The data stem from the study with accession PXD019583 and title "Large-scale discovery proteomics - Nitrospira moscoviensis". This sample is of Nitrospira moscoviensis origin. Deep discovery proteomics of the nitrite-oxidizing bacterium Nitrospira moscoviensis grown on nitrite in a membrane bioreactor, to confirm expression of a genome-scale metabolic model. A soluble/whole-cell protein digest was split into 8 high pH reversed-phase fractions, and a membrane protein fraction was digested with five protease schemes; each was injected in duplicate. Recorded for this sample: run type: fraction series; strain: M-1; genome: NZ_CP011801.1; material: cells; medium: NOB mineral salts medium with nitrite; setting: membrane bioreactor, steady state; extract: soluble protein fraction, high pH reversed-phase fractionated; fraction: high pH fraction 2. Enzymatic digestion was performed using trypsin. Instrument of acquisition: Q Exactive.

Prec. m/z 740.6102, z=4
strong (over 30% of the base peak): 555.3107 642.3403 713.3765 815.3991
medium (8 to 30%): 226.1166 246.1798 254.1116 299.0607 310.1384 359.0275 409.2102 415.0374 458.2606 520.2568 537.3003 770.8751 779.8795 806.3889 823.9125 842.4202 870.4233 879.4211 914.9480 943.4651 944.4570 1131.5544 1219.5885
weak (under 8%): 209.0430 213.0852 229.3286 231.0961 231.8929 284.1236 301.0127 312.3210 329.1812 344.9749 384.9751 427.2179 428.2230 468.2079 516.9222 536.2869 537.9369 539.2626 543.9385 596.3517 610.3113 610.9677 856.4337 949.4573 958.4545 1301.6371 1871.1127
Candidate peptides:
#1 EAKPQPTTQTHPAGNAQASTTEASPPDVK: confident, 99%
Modifications: none
Calculated mass: 2958.4319 Da
Precursor error: -6.8 ppm
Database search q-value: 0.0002
Protein match: SWIM-type domain-containing protein (NITMOv2_0263, A0A0K2G7W1)
Species: Nitrospira moscoviensis
Precursor neutral mass: 2958.412 Da
Marked peaks:
- y2, 246.1798
- y4, 458.2606
- y5, 555.3107
- y6, 642.3403
- y7, 713.3765
- y8, 842.4202
- y9, 943.4651
- y11, 1131.5544
- b3, 329.1812
- b8^2+, 427.2179
- b11, 1219.5885
- b11^2+, 610.3113
- b15^2+, 779.8795
- b15^3+, 520.2568
- b16^2+, 815.3991
- b16^3+, 543.9385
- b17^2+, 879.4211
- b18^2+, 914.9480
- b19^2+, 958.4545
- y5-H2O, 537.3003
- b4-NH3, 409.2102
- b5-H2O, 536.2869
- b15-H2O^2+, 770.8751
- b16-H2O^2+, 806.3889
- b17-H2O^2+, 870.4233
- b19-H2O^2+, 949.4573
- int. PD, 213.0852
- int. PQ, 226.1166
- int. TE, 231.0961
- int. PPD, 310.1384